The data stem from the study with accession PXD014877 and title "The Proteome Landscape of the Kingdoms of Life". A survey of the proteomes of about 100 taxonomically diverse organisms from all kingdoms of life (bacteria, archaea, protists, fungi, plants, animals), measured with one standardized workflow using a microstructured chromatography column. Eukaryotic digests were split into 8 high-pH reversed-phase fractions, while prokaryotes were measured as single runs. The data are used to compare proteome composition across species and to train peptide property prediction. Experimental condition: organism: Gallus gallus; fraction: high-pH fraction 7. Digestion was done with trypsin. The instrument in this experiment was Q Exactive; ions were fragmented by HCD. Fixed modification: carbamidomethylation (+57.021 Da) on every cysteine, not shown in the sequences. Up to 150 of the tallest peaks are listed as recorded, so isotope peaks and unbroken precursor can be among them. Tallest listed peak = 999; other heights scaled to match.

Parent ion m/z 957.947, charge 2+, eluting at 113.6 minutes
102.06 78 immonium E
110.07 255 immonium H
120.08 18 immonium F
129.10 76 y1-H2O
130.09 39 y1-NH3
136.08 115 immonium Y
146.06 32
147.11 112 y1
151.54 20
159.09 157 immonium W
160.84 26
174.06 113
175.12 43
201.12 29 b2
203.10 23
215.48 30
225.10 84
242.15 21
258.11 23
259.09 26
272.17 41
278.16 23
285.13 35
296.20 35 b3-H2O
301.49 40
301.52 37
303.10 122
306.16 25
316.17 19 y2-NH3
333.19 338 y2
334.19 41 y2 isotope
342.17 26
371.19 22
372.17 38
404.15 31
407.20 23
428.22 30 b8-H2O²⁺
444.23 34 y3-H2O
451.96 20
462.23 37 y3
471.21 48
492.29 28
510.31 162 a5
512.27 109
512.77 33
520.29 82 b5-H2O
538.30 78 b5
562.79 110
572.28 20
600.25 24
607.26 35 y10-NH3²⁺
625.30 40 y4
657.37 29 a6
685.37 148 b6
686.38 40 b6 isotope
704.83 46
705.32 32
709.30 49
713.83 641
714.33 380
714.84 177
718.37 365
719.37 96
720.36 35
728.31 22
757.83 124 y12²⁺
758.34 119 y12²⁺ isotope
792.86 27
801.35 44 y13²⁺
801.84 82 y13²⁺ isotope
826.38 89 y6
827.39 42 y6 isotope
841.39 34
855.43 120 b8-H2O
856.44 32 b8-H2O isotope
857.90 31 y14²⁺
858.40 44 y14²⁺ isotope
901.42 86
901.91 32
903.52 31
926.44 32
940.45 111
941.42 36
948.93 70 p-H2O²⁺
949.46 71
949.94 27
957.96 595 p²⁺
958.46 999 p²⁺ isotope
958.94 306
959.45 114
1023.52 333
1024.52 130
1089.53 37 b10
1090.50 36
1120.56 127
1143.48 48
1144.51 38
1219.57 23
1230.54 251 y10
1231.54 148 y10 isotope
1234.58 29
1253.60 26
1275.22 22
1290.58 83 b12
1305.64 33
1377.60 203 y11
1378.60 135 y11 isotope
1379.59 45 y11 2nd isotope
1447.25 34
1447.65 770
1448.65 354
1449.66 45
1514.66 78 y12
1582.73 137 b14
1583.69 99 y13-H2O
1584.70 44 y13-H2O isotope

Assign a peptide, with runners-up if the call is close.
ISLSHFSTTDSNYEWK
Est. probability: 99%

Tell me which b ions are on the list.
b2, b5, b6, b10, b12 and b14.

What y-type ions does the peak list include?
y1, y2, y3, y4, y6, y10, y11, y12, y13 and y14.